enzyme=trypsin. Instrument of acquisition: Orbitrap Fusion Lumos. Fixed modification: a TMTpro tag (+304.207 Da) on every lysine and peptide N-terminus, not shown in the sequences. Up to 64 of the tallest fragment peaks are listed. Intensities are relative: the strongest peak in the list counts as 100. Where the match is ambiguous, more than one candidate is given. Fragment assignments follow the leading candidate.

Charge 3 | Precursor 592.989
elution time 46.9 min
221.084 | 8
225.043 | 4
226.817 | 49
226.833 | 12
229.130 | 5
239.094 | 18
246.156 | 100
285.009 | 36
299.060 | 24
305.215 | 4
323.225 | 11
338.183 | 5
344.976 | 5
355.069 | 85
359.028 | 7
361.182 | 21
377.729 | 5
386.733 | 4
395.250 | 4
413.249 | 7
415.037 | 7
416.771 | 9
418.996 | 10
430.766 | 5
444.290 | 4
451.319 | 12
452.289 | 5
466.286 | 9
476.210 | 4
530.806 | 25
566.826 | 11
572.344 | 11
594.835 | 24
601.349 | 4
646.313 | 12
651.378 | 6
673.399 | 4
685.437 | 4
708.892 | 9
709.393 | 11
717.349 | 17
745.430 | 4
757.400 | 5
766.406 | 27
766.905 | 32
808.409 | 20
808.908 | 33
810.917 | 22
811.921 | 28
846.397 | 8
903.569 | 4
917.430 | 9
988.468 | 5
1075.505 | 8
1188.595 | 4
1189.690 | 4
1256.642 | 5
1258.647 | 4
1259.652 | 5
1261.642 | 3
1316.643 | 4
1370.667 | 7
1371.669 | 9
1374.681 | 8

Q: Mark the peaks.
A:
y2 +AR 246.16
y3 +D 361.18
y4 +D 476.21
y6 +GL 646.31
y7 +A 717.35
y8 +E 846.40
y9 +A 917.43
y10 +A 988.47
y11 +S 1075.51
y12 +L 1188.60
y13 +Q 1316.64
b4(2+) 395.25
b5(2+) +A 430.77
b6(2+) +A 466.29
b7(2+) +E 530.81
b9(2+) +AG 594.84
b10(2+) +L 651.38
b11(2+) +D 708.89
b12(2+) +D 766.41
y2-17 229.13
b2-17 572.34
b3-17 685.44
b4-17(2+) 386.73
b12-18(2+) 757.40
whole tag 305.22
b11(2+) isotope 709.39
b12(2+) isotope 766.91

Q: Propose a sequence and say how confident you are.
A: RQLSAAEAGLDDAR
Estimated confidence: 99%
Runners-up: nothing close

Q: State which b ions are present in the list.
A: b4, b5, b6, b7, b9, b10, b11 and b12.

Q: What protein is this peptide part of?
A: Uncharacterized protein (Bd2726, Q6MJP4), residues 487 to 500.